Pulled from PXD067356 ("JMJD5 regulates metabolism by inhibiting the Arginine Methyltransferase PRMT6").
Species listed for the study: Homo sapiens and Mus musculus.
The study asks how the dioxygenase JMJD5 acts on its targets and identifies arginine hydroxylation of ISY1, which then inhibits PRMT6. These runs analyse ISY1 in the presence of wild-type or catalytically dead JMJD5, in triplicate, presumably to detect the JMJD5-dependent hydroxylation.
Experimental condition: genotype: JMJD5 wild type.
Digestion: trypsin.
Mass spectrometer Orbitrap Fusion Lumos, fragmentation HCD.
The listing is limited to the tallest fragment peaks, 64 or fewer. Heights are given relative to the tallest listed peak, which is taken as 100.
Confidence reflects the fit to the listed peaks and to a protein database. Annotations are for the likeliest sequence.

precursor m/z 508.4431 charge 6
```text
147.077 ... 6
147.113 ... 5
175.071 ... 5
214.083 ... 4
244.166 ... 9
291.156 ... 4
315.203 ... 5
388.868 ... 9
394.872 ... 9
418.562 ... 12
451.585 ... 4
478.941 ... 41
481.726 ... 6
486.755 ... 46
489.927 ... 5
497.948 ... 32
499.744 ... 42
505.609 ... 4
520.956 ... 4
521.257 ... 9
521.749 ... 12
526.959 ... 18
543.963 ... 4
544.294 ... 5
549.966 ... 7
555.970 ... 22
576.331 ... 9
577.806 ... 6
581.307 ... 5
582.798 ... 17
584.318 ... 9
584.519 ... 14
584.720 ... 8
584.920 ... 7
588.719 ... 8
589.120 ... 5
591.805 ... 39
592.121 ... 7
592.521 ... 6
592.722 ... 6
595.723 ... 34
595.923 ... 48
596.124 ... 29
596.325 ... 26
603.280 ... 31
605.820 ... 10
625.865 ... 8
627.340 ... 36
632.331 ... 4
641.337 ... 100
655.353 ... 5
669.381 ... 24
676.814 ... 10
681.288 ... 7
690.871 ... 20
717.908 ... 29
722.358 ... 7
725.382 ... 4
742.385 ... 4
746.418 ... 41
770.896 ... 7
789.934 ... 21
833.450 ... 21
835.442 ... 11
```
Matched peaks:
- y1 +K, 147.113
- y2 +P, 244.166
- y3 +A, 315.203
- y5 +HE, 581.307
- y5(2+), 291.156
- y10(2+), 576.331
- y11(2+) +V, 625.865
- y12(2+) +S, 669.381
- y13(2+) +P, 717.908
- y13(3+), 478.941
- y14(2+) +G, 746.418
- y14(3+), 497.948
- y15(2+) +S, 789.934
- y15(3+), 526.959
- y16(2+) +S, 833.450
- y16(3+), 555.970
- b11(2+), 591.805
- b11(3+), 394.872
- b12(2+) +V, 641.337
- b13(2+) +V, 690.871
- b14(3+) +S, 489.927
- b19(3+), 632.331
- b11-18(2+), 582.798
- b14-18(2+), 725.382
- parent-17(6+), 505.609
- internal SS-28, 147.077
- internal SS, 175.071
Peptide: AGETVRSRHTSVVSSGPSVLRSTLHEAPK
Confidence in the match: 90%
PTMs: none | Formula: C128H217N43O43 | Precursor error: +1.1 ppm | Measured neutral mass: 3044.615 Da | Order taken from the database: A1-S11, L20-L24, H25-E26